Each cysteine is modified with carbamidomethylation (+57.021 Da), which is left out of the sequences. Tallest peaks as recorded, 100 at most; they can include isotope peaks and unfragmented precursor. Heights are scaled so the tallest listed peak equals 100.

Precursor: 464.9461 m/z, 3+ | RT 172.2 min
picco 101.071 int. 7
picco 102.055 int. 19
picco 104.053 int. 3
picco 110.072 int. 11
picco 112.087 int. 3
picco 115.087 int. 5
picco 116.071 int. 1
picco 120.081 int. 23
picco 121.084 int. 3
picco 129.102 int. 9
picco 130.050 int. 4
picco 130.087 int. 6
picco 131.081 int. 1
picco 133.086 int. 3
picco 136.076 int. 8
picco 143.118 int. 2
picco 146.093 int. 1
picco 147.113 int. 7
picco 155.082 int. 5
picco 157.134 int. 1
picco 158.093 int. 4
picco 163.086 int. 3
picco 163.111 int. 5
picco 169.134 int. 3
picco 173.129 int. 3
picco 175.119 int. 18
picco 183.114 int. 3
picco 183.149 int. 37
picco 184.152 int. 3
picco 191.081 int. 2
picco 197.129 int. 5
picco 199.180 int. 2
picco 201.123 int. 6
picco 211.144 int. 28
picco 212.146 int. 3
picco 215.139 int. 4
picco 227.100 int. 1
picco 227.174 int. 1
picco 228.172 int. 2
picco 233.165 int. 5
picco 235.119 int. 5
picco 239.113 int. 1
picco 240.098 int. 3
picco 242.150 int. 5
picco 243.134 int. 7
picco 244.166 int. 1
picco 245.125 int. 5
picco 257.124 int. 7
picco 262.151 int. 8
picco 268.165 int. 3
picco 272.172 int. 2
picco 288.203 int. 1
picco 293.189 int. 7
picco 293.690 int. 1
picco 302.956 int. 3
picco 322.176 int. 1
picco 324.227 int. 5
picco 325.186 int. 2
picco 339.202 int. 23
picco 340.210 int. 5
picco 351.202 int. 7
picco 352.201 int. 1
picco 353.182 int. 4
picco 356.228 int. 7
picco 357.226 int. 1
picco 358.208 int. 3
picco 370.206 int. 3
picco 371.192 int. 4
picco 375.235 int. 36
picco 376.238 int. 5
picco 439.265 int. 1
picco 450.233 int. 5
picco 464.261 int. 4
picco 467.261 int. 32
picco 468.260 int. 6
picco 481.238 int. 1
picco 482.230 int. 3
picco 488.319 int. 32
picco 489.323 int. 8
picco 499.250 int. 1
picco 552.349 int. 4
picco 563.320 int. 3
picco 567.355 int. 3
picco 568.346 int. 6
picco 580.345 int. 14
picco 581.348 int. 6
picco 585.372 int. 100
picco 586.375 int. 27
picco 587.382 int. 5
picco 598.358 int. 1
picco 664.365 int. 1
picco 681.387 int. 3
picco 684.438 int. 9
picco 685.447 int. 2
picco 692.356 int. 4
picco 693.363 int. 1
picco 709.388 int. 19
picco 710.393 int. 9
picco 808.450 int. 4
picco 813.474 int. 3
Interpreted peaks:
y1 +R 175.119
y2 +S 262.151
y3 +I 375.235
y4 +L 488.319
y5 +P 585.372
y5²⁺ 293.189
y6 +V 684.438
y7 +E 813.474
b2 +PL 211.144
b3 +Q 339.202
b4 +Q 467.261
b5 +L 580.345
b6 +E 709.388
b7 +V 808.450
y1-NH3 158.093
y2-NH3 245.125
y3-H2O 357.226
y3-NH3 358.208
y5-H2O 567.355
y5-NH3 568.346
b3-NH3 322.176
b4-NH3 450.233
b5-NH3 563.320
b6-NH3 692.356
a2 183.149
a4 439.265
a5 552.349
int. VP-CO 169.134
int. IS-CO 173.129
int. IS-H2O 183.114
int. VP 197.129
int. LI-CO 199.180
int. IS 201.123
int. LE-CO 215.139
int. LI 227.174
int. LQ 242.150
int. LE 243.134
int. QQ 257.124
int. PLI 324.227
int. QLE-H2O 353.182
int. LQQ 370.206
int. QLE 371.192
int. QQLE 499.250
Imm-Q 101.071
Imm-E 102.055
Imm-R-NH3 112.087
a2 M+1 184.152
b2 M+1 212.146
y5²⁺ M+1 293.690
y3 M+1 376.238
b4 M+1 468.260
y4 M+1 489.323
b5 M+1 581.348
y5 M+1 586.375
y5 M+2 587.382
y6 M+1 685.447
b6-NH3 M+1 693.363
b6 M+1 710.393
First choice: PLQQLEVPLISR (99%)
Mods: none | Calculated mass: 1391.8136 Da | Error: +2.0 ppm | Share of listed intensity explained: 78% | Backbone bonds with an ion: 10 of 11 | From protein: Prostasin (PRSS8, Q16651) | Neutral mass: 1391.816 Da

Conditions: The sample was obtained from Homo sapiens. Sample details: material: cell line; strain: JHOS4. The proteins had been digested by trypsin. Fragmentation: HCD.